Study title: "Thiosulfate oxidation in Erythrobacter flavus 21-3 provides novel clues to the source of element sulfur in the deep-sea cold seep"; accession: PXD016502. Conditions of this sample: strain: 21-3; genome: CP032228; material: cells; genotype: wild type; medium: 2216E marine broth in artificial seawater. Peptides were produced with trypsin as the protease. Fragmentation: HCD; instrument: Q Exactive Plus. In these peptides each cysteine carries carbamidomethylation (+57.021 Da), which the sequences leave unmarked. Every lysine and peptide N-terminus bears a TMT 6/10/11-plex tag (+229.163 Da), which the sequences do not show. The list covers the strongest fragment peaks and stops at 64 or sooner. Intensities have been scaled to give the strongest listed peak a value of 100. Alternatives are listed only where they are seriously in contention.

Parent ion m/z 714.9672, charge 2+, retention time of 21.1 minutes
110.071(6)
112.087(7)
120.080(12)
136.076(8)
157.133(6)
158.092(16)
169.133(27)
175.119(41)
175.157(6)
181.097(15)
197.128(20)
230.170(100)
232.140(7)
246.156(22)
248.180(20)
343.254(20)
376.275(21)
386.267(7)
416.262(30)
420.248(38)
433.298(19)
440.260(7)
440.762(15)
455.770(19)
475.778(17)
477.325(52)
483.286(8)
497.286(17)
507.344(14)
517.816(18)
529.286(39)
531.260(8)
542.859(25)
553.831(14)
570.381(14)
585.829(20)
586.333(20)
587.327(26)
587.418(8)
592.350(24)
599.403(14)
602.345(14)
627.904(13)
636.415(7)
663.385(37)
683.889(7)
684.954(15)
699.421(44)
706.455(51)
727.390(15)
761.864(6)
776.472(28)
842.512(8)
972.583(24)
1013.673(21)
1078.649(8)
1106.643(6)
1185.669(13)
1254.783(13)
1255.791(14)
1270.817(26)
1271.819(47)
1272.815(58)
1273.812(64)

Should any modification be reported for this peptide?
No, there is none to report.

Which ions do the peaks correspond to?
| m/z | ion |
|---|---|
| 175.119 | y1 |
| 232.140 | y2 |
| 416.262 | y4 |
| 842.512 | y8 |
| 587.418 | b1 |
| 1013.673 | b5 |
| 507.344 | b5++ |
| 542.859 | b6++ |
| 599.403 | b7++ |
| 627.904 | b8++ |
| 158.092 | y1-NH3 |
| 706.455 | p-NH3++ |
| 112.087 | immonium R-NH3 |
| 230.170 | whole tag |

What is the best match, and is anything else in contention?
#1 KLIAEALGR	highly likely, 95%